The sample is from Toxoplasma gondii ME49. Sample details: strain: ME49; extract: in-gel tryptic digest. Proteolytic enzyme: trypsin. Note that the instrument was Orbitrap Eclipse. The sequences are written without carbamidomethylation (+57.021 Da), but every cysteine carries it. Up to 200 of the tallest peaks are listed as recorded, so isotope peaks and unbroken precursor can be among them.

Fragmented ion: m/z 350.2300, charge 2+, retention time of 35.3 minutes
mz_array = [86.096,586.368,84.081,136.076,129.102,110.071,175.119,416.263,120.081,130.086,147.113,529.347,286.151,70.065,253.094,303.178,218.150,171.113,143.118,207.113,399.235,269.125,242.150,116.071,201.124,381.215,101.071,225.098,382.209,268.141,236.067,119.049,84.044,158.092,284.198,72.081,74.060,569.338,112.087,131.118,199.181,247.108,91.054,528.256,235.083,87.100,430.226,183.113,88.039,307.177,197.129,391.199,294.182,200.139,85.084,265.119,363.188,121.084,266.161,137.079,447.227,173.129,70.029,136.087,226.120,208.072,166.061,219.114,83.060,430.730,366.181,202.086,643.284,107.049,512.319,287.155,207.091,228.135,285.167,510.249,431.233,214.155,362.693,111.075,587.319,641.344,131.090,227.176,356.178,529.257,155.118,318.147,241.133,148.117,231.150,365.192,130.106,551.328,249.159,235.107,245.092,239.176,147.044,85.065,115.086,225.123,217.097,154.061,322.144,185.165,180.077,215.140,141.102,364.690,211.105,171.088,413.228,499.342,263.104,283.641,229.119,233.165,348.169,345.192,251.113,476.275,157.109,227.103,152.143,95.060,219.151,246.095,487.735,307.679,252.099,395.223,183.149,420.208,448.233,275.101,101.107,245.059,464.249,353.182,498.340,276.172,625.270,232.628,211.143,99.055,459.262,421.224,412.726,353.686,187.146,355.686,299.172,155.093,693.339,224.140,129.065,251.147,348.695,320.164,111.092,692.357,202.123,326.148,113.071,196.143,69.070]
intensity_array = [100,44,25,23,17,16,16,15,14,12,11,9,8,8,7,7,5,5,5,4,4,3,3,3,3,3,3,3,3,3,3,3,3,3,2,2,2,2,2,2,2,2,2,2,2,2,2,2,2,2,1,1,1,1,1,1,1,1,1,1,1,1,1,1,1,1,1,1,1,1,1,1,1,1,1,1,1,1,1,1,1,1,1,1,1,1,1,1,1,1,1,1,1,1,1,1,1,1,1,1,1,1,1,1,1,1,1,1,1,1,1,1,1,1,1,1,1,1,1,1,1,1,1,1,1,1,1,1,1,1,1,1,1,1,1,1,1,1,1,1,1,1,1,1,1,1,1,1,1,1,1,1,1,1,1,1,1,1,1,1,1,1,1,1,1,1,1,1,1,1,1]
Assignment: IGLIAGR
Est. probability: 45%
Other possibilities: LGIIAGR, probability 45%
Neutral mass: 698.445 Da
Annotated peaks under the best match: 86.10 = imm L/I | 87.10 = imm L/I iso1 | 101.07 = int(AG-CO) | 112.09 = imm R-NH3 | 129.07 = int(AG) | 143.12 = a2 | 157.11 = y1-H2O | 158.09 = y1-NH3 | 171.11 = b2 | 175.12 = y1 | 199.18 = int(LI-CO) | 227.18 = int(LI) | 242.15 = int(IAG) | 284.20 = b3 | 285.17 = y3-H2O | 286.15 = y3-NH3 | 287.16 = y3-NH3 iso1 | 303.18 = y3 | 399.24 = y4-NH3 | 416.26 = y4 | 512.32 = y5-NH3 | 529.35 = y5 | 569.34 = y6-NH3 | 586.37 = y6